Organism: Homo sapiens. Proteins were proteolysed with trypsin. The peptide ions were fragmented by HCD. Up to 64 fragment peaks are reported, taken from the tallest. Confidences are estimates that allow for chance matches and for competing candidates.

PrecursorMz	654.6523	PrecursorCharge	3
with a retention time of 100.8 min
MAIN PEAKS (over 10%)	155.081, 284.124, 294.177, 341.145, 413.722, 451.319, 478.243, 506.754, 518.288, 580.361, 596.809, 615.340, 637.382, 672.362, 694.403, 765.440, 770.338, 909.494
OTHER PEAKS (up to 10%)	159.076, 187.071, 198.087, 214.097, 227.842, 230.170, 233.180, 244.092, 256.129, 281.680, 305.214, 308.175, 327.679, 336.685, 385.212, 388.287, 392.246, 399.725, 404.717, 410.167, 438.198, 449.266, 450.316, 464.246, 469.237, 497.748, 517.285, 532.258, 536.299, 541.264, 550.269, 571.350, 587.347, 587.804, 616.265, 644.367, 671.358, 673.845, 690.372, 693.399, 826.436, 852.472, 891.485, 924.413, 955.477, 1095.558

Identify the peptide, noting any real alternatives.
[TMTpro]-SGS[Phospho]PGPGEGSAGGEK[TMTpro] (very high, 99%)

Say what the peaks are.
* 155.081 = int PG
* 159.076 = int SA
* 187.071 = int GE
* 244.092 = int GEG
* 281.680 = y2-H2O^2
* 284.124 = int PGE
* 305.214 = cleaved tag
* 341.145 = int GPGE
* 392.246 = b1
* 438.198 = int PGPGE
* 449.266 = b2
* 451.319 = y1
* 518.288 = b3-H3PO4
* 580.361 = y2
* 587.804 = y10-H2O^2
* 596.809 = y10^2
* 615.340 = b4-H3PO4
* 616.265 = b3
* 637.382 = y3
* 672.362 = b5-H3PO4
* 673.845 = y12^2
* 694.403 = y4
* 765.440 = y5
* 770.338 = b5
* 826.436 = b7-H3PO4
* 852.472 = y6
* 891.485 = y7-H2O
* 909.494 = y7
* 924.413 = b7
* 955.477 = b8-H3PO4
* 1095.558 = y9

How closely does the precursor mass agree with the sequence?
Error -1.9 ppm vs. calculated m/z 654.6536.